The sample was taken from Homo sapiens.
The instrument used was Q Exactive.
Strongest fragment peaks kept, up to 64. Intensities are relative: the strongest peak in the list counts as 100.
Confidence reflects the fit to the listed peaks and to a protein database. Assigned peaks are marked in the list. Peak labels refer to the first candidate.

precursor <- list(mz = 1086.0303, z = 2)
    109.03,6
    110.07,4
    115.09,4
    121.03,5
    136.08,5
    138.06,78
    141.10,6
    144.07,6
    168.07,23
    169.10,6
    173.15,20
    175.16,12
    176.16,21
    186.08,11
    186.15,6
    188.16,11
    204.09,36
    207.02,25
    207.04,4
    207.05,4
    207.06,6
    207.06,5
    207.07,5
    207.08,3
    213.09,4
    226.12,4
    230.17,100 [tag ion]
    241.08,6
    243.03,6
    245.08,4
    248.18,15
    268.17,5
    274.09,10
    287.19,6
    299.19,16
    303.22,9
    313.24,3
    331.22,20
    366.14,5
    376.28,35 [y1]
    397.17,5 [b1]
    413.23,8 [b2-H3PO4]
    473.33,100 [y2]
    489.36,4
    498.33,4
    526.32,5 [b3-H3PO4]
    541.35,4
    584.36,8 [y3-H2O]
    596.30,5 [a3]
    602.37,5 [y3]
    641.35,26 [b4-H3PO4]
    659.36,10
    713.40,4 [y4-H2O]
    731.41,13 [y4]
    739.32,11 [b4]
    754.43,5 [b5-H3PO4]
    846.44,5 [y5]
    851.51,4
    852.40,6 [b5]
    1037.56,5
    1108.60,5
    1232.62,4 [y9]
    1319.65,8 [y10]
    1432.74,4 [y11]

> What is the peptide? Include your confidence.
{"[TMT6plex]-S[Phospho]NIDISSGLEDEEPK[TMT6plex]": "confident, 99%"}